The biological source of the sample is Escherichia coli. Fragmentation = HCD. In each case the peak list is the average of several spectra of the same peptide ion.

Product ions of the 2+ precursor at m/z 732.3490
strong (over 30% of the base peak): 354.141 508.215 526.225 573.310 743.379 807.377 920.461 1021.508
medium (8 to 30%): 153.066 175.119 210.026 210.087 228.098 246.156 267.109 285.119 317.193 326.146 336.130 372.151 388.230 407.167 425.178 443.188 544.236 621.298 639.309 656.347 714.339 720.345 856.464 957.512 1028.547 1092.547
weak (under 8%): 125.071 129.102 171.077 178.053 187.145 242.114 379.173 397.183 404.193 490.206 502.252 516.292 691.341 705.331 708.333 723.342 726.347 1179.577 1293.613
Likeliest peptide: [Acetyl]-AGGGSATLSM[Oxidation]GQAAAR (almost certain, 99%)
Elemental formula: C57H98N20O23S
Explained intensity: 82%
Protein match: Malate dehydrogenase (mdh, P61889)
Protein's organism: Escherichia coli
Order not shown by the fragments: A1-G2
Assignments: 175.12 = y1, 246.16 = y2, 317.19 = y3, 388.23 = y4, 516.29 = y5, 573.31 = y6, 720.35 = y7, 807.38 = y8, 404.19 = y8++, 920.46 = y9, 1021.51 = y10, 1092.55 = y11, 1179.58 = y12, 1293.61 = y14, 171.08 = b2, 228.10 = b3, 285.12 = b4, 372.15 = b5, 443.19 = b6, 544.24 = b7, 656.35 = y7-CH4SO, 743.38 = y8-CH4SO, 856.46 = y9-CH4SO, 957.51 = y10-CH4SO, 502.25 = y10-H2O++, 1028.55 = y11-CH4SO, 153.07 = b2-H2O, 210.09 = b3-H2O, 267.11 = b4-H2O, 354.14 = b5-H2O, 425.18 = b6-H2O, 526.23 = b7-H2O, 639.31 = b8-H2O, 726.35 = b9-H2O, 723.34 = precursor-H2O++